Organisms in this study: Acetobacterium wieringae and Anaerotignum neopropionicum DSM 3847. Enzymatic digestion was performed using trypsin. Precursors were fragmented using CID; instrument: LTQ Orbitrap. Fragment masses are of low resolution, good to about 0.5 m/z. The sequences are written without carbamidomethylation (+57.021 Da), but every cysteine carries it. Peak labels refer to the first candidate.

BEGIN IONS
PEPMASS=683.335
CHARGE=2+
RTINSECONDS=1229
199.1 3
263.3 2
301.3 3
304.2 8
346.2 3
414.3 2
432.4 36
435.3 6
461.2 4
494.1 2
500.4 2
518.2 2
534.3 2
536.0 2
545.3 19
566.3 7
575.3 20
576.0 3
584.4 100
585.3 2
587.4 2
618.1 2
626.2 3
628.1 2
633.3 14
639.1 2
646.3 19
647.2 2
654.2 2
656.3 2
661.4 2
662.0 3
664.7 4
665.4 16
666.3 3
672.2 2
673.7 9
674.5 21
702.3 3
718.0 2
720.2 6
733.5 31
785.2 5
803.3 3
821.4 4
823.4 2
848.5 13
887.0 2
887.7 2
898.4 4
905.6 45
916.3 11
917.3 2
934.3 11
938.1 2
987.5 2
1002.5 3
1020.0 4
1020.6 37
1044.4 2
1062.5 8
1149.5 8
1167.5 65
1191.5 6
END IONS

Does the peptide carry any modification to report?
No, there is none to report.

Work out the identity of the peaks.
304.2 y2; 432.4 y3; 545.3 y4; 646.3 y5; 733.5 y6; 848.5 y7; 905.6 y8; 1020.6 y9; 1167.5 y10; 584.4 y10++; 199.1 b2; 346.2 b3; 461.2 b4; 633.3 b6; 720.2 b7; 821.4 b8; 934.3 b9; 1062.5 b10; 1191.5 b11; 414.3 y3-H2O; 1002.5 y9-H2O; 1149.5 y10-H2O; 575.3 y10-H2O++; 500.4 b5-H2O; 702.3 b7-H2O; 803.3 b8-H2O; 916.3 b9-H2O; 674.5 precursor-H2O++; 647.2 y5 13C; 917.3 b9-H2O 13C

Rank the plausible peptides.
VVFDGDSTIQER (99%)